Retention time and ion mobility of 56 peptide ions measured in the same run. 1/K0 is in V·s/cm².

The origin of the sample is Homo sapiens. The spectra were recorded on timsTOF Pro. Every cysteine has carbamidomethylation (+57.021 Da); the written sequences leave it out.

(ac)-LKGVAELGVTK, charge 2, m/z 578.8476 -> 1/K0 0.900, RT 41.7 min
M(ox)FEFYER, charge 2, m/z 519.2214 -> 1/K0 0.840, RT 46.0 min
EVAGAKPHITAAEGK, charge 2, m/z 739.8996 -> 1/K0 1.032, RT 19.8 min
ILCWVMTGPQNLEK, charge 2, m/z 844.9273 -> 1/K0 1.062, RT 73.1 min
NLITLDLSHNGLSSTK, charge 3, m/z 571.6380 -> 1/K0 0.785, RT 61.6 min
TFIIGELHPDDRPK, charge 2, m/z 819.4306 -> 1/K0 1.110, RT 48.1 min
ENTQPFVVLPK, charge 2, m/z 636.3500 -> 1/K0 0.929, RT 57.7 min
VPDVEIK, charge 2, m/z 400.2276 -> 1/K0 0.762, RT 34.9 min
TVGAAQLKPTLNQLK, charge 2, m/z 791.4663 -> 1/K0 1.092, RT 45.7 min
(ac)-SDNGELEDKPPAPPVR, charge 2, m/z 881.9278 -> 1/K0 1.054, RT 44.7 min
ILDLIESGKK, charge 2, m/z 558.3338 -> 1/K0 0.901, RT 42.2 min
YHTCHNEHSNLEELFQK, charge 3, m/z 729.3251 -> 1/K0 0.892, RT 36.4 min
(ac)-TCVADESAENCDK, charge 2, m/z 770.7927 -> 1/K0 0.971, RT 27.6 min
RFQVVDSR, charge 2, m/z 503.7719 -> 1/K0 0.840, RT 21.8 min
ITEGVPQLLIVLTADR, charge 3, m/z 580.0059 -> 1/K0 0.890, RT 99.2 min
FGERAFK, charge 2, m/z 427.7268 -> 1/K0 0.804, RT 20.7 min
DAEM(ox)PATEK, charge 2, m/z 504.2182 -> 1/K0 0.812, RT 8.0 min
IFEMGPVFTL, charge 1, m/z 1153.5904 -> 1/K0 1.204, RT 104.2 min
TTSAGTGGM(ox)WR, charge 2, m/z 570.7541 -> 1/K0 0.848, RT 20.4 min
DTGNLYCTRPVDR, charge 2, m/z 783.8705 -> 1/K0 1.021, RT 32.5 min
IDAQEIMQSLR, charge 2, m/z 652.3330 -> 1/K0 0.939, RT 72.8 min
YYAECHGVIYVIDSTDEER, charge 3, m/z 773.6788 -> 1/K0 0.929, RT 56.8 min
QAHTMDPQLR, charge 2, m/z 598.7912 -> 1/K0 0.902, RT 21.9 min
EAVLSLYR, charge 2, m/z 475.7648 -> 1/K0 0.840, RT 49.1 min
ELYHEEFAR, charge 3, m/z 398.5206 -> 1/K0 0.782, RT 32.7 min
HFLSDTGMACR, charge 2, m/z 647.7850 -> 1/K0 0.940, RT 33.6 min
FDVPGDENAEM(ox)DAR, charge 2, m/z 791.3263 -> 1/K0 1.006, RT 42.0 min
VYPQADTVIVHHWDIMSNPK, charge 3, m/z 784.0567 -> 1/K0 1.009, RT 61.9 min
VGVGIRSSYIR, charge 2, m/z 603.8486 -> 1/K0 0.975, RT 32.1 min
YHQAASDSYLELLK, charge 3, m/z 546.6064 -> 1/K0 0.842, RT 56.8 min
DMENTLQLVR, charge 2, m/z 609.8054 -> 1/K0 0.907, RT 58.6 min
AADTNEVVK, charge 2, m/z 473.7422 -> 1/K0 0.800, RT 16.0 min
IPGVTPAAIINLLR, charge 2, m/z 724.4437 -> 1/K0 1.005, RT 100.9 min
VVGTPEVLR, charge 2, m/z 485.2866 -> 1/K0 0.832, RT 39.4 min
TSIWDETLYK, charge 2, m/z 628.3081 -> 1/K0 0.926, RT 63.5 min
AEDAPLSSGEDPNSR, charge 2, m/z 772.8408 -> 1/K0 0.987, RT 28.8 min
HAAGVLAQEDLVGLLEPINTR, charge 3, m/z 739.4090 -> 1/K0 0.965, RT 84.3 min
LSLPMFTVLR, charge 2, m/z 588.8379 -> 1/K0 0.890, RT 89.6 min
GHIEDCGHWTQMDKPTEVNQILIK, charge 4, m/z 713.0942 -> 1/K0 0.925, RT 55.4 min
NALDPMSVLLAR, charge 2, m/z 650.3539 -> 1/K0 0.961, RT 83.7 min
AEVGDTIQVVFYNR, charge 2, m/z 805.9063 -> 1/K0 1.055, RT 69.0 min
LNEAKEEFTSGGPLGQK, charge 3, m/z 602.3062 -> 1/K0 0.822, RT 39.4 min
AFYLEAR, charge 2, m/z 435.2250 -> 1/K0 0.817, RT 41.2 min
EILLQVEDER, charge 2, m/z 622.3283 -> 1/K0 0.945, RT 52.6 min
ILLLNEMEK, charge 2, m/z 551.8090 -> 1/K0 0.913, RT 61.7 min
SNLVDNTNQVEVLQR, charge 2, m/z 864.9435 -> 1/K0 1.071, RT 51.2 min
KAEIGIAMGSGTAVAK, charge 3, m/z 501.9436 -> 1/K0 0.848, RT 39.6 min
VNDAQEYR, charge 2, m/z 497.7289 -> 1/K0 0.822, RT 14.2 min
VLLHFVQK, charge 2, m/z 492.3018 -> 1/K0 0.861, RT 37.9 min
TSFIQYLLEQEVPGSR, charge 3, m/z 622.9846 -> 1/K0 0.870, RT 98.9 min
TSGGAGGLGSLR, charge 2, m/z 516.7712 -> 1/K0 0.840, RT 29.8 min
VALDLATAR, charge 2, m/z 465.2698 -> 1/K0 0.800, RT 43.4 min
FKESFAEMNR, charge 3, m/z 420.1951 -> 1/K0 0.762, RT 33.7 min
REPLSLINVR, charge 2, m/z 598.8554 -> 1/K0 0.939, RT 47.7 min
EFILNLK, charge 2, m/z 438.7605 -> 1/K0 0.805, RT 61.5 min
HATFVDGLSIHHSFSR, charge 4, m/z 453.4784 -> 1/K0 0.792, RT 43.0 min